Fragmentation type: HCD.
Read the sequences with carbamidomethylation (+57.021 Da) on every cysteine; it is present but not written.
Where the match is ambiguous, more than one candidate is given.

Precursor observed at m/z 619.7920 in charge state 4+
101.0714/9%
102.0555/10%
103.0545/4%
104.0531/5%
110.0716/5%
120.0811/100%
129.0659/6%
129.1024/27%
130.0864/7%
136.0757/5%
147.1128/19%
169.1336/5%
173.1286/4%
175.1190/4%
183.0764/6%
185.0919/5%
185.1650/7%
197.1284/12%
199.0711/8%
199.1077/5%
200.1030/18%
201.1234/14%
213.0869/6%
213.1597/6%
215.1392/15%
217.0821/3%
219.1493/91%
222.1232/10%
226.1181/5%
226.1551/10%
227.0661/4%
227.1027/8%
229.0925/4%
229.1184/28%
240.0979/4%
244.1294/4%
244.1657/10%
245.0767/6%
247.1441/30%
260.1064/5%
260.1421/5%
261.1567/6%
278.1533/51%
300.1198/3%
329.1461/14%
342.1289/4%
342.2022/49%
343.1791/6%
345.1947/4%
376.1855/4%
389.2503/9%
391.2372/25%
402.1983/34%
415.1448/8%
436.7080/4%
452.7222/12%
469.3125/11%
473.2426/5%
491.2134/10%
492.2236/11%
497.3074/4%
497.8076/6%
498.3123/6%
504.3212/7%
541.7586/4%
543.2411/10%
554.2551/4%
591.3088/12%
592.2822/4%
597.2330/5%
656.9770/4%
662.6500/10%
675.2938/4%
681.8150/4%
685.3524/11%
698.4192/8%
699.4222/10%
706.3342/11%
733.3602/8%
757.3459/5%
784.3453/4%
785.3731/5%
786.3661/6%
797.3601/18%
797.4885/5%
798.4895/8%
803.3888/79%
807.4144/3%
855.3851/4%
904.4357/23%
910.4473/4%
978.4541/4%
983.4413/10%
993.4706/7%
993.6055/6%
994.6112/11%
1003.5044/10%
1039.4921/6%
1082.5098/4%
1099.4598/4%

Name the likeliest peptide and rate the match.
FVEDPEGNKEEAQVTPDSDKNK (very high)

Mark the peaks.
imm(Q)	101.0714
imm(E)	102.0555
imm(F)	120.0811
y1-H2O	129.1024
y1-NH3	130.0864
y1	147.1128
int(VT-CO)	173.1286
int(DP-CO)	185.0919
int(TP)	199.1077
int(AQ)	200.1030
int(VT)	201.1234
int(DP)	213.0869
int(ED-CO)	217.0821
a2	219.1493
int(ED-H2O)	227.0661
int(PE)	227.1027
int(VE)	229.1184
y2-NH3	244.1294
int(ED)	245.0767
b2	247.1441
y2	261.1567
int(PDS)	300.1198
int(EAQ)	329.1461
int(EDP)	342.1289
b3	376.1855
y3	389.2503
y7 2+	402.1983
int(PDSD)	415.1448
y8 2+	452.7222
b4	491.2134
int(PDSDK)	543.2411
y5	591.3088
y18 3+	662.6500
y6	706.3342
y7-H2O	785.3731
y7-NH3	786.3661
y7	803.3888
y8	904.4357
y18 2+	993.4706
y9	1003.5044

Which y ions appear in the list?
y1, y2, y3, y5, y6, y7, y8, y9 and y18.

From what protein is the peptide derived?
Filamin-B (FLNB, O75369), residues 292 to 313.

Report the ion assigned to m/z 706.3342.
The signal at m/z 706.3342 corresponds to y6, namely the last 6 residues (DSDKNK), charge 1+.

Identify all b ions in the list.
b2, b3 and b4.